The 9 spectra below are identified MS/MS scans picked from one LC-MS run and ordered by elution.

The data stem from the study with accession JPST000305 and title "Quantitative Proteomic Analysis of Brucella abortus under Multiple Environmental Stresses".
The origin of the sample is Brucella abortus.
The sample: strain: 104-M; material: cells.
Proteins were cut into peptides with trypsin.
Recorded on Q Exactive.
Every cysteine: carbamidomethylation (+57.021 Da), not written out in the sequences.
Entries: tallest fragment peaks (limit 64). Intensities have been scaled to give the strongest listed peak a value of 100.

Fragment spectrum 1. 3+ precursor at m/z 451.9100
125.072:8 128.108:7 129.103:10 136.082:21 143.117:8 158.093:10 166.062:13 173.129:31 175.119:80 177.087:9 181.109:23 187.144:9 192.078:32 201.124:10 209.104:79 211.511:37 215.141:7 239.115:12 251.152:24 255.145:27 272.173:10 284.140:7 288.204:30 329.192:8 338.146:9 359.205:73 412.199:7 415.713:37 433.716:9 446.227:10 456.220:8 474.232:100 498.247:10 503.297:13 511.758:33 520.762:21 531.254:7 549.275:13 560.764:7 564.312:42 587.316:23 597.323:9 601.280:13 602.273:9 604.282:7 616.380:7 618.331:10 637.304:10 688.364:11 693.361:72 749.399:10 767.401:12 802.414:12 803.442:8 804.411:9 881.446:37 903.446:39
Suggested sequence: VTIHTNTLDSPR
Conf.: 99%
Identified fragments: 158.093 -> y1-NH3+, 173.129 -> a2+, 175.119 -> y1+, 187.144 -> internal TI-CO, 201.124 -> b2+, 215.141 -> internal TI, 239.115 -> internal HT, 251.152 -> internal IH, 255.145 -> y2-NH3+, 272.173 -> y2+, 359.205 -> y3+, 456.220 -> y4-H2O+, 474.232 -> y4+, 511.758 -> y9-H2O++, 520.762 -> y9++, 587.316 -> y5+, 688.364 -> y6+, 749.399 -> b7-H2O+, 767.401 -> b7+, 802.414 -> y7+

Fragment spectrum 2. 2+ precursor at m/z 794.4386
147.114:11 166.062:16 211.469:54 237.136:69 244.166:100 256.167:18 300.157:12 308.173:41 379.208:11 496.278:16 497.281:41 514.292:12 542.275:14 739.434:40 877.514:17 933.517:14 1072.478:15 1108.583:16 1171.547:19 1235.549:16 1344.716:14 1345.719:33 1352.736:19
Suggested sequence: VHAAYIGHPIIGDPK
Conf.: 99%
Identified fragments: 147.114 -> y1+, 237.136 -> b2+, 244.166 -> y2+, 308.173 -> b3+, 379.208 -> b4+, 496.278 -> internal PIIGD, 542.275 -> b5+, 739.434 -> y7+, 933.517 -> y9+, 1344.716 -> b13+

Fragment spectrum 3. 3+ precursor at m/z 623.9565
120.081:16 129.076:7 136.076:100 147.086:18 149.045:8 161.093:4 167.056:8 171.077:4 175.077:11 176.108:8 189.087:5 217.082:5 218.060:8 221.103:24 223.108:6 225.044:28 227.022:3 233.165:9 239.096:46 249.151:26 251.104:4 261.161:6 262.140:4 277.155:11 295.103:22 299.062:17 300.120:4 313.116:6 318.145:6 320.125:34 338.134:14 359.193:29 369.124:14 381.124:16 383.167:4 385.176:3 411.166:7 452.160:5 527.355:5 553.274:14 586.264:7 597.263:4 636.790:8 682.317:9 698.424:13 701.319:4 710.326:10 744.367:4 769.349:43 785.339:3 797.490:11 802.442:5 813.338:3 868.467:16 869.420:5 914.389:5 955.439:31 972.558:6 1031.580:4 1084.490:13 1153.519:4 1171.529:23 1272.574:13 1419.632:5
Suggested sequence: SSYLFTSESVSEGHPDK
Conf.: 99%
Identified fragments: 120.081 -> imm. F, 136.076 -> imm. Y, 161.093 -> internal TS-CO, 171.077 -> internal TS-H2O, 189.087 -> internal TS, 217.082 -> internal SE, 223.108 -> internal SY-CO, 233.165 -> internal LF-CO, 251.104 -> internal SY, 261.161 -> internal LF, 262.140 -> y2+, 277.155 -> internal YL, 320.125 -> b3-H2O+, 338.134 -> b3+, 359.193 -> y3+, 385.176 -> y7++, 553.274 -> y5+, 586.264 -> y11++, 636.790 -> y12++, 682.317 -> y6+, 701.319 -> y13-H2O++, 710.326 -> y13++, 769.349 -> y7+, 955.439 -> y9+, 1084.490 -> y10+, 1153.519 -> y11-H2O+, 1171.529 -> y11+, 1272.574 -> y12+, 1419.632 -> y13+
Apparently also in the isolation window: CGYAVGNPVAIK (2+, m/z 624.83): 218.060 -> b2+, 381.124 -> b3+, 452.160 -> b4+, 527.355 -> y5+, 698.424 -> y7+, 797.490 -> y8+

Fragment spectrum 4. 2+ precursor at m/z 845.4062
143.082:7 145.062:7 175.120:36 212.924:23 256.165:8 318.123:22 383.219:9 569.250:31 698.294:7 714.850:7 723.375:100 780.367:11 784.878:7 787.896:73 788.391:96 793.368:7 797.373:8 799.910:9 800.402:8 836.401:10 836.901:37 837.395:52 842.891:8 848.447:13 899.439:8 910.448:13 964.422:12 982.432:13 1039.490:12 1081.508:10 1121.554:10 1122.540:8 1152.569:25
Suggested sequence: DEHRLELVEAYCR
Conf.: 99%
Identified fragments: 175.120 -> y1+, 318.123 -> y2-NH3+, 569.250 -> y4+, 698.294 -> y5+, 714.850 -> y11-NH3++, 723.375 -> y11++, 780.367 -> b6+, 787.896 -> y12++, 788.391 -> y12++ iso1, 797.373 -> y6+, 836.401 -> prec-H2O++, 836.901 -> prec-NH3++, 837.395 -> prec-NH3++ iso1, 910.448 -> y7+, 1039.490 -> y8+, 1121.554 -> b9+, 1152.569 -> y9+

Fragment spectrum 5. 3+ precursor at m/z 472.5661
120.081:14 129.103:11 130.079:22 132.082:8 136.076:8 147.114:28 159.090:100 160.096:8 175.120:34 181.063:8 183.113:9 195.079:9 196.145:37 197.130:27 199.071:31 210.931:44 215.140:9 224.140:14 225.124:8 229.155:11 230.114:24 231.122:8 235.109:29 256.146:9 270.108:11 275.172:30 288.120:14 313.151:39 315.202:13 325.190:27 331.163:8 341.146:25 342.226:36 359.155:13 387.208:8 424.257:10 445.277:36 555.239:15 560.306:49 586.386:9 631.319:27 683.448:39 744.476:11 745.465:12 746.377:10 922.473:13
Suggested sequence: QLESDPWDGIGAK
Conf.: 90%
Identified fragments: 129.103 -> y1-H2O+, 147.114 -> y1+, 159.090 -> imm. W, 224.140 -> b2-H2O+, 225.124 -> b2-NH3+, 275.172 -> y3+, 445.277 -> y5+, 555.239 -> b5-H2O+, 560.306 -> y6+, 746.377 -> y7+

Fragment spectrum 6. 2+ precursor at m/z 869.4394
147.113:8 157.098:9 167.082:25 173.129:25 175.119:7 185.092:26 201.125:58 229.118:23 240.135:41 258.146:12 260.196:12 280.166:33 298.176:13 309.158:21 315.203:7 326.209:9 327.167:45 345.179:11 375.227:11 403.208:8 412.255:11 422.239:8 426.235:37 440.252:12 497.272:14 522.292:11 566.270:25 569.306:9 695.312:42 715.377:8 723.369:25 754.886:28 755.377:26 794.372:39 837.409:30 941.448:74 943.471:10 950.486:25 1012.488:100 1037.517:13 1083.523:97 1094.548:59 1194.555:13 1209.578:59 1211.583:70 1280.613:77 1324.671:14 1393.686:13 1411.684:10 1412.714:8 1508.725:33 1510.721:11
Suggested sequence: GSLSLADGSLNSNFDIK
Conf.: 99%
Identified fragments: 147.113 -> y1+, 240.135 -> b3-H2O+, 258.146 -> b3+, 260.196 -> y2+, 327.167 -> b4-H2O+, 345.179 -> b4+, 375.227 -> y3+, 440.252 -> b5-H2O+, 522.292 -> y4+, 723.369 -> y6+, 837.409 -> y7+, 950.486 -> y8+, 1037.517 -> y9+, 1094.548 -> y10+, 1209.578 -> y11+, 1280.613 -> y12+, 1393.686 -> y13+
Apparently also in the isolation window: VEPSLQAAFVEYGGNR (2+, m/z 868.94): 175.119 -> y1+, 229.118 -> b2+, 403.208 -> y4+, 566.270 -> y5+, 695.312 -> y6+, 941.448 -> y8+, 1012.488 -> y9+, 1083.523 -> y10+, 1211.583 -> y11+, 1324.671 -> y12+

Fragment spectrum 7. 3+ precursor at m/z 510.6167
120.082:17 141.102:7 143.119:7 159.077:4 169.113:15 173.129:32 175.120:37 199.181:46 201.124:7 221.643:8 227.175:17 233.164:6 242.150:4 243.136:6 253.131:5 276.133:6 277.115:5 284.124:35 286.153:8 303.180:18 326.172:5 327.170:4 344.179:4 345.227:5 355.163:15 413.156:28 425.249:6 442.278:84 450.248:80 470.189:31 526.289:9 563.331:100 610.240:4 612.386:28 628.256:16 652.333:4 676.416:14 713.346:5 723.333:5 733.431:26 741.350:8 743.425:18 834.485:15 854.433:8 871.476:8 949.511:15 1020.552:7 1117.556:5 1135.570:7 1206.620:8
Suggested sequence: LLPADADTGILFQR
Conf.: 99%
Identified fragments: 120.082 -> imm. F, 159.077 -> internal TG, 175.120 -> y1+, 199.181 -> a2+, 227.175 -> b2+, 276.133 -> internal FQ, 284.124 -> internal PAD, 286.153 -> y2-NH3+, 303.180 -> y2+, 355.163 -> internal PADA, 450.248 -> y3+, 470.189 -> internal PADAD, 563.331 -> y4+, 652.333 -> y12++, 676.416 -> y5+, 733.431 -> y6+, 834.485 -> y7+, 854.433 -> b9+, 949.511 -> y8+, 1020.552 -> y9+, 1117.556 -> y10-H2O+, 1135.570 -> y10+, 1206.620 -> y11+
Apparently also in the isolation window: TVIETIQMGIPVAR (3+, m/z 509.96): 201.124 -> b2+, 345.227 -> y3+, 442.278 -> y4+, 612.386 -> y6+, 743.425 -> y7+

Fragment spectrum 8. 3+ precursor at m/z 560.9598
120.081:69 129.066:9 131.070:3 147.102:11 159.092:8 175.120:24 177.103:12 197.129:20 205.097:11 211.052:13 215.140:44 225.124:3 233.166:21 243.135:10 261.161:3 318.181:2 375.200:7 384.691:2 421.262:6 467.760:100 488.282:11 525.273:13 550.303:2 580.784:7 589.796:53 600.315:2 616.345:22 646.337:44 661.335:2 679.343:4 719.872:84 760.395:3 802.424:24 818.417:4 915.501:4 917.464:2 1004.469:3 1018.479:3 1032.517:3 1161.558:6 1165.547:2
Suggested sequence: EIFIEDVREEFVR
Conf.: 99%
Identified fragments: 120.081 -> imm. F, 175.120 -> y1+, 215.140 -> a2+, 225.124 -> b2-H2O+, 233.166 -> internal IF-CO, 243.135 -> b2+, 261.161 -> internal IF, 421.262 -> y3+, 467.760 -> y7++, 525.273 -> y8++, 550.303 -> y4+, 580.784 -> y9-H2O++, 589.796 -> y9++, 646.337 -> y10++, 661.335 -> y5-H2O+, 679.343 -> y5+, 719.872 -> y11++, 818.417 -> y6-NH3+, 1032.517 -> y8-NH3+, 1161.558 -> y9-NH3+

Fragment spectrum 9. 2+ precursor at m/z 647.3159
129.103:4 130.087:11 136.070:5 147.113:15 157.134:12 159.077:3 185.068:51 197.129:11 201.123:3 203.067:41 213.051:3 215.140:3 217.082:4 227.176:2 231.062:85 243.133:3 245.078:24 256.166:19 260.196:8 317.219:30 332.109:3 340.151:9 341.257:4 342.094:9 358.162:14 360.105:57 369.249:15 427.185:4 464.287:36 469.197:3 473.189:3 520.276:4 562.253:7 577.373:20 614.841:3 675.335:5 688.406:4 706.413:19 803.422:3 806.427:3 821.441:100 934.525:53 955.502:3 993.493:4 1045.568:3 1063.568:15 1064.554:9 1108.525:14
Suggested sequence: DDEIDELFGLK
Conf.: 99%
Identified fragments: 129.103 -> y1-H2O+, 130.087 -> y1-NH3+, 147.113 -> y1+, 203.067 -> a2+, 213.051 -> b2-H2O+, 215.140 -> internal EI-CO, 217.082 -> internal DE-CO, 231.062 -> b2+, 243.133 -> internal EI, 245.078 -> internal DE, 260.196 -> y2+, 317.219 -> y3+, 332.109 -> a3+, 340.151 -> internal DEI-H2O, 342.094 -> b3-H2O+, 358.162 -> internal DEI, 360.105 -> b3+, 464.287 -> y4+, 473.189 -> b4+, 577.373 -> y5+, 688.406 -> y6-H2O+, 706.413 -> y6+, 821.441 -> y7+, 934.525 -> y8+, 1063.568 -> y9+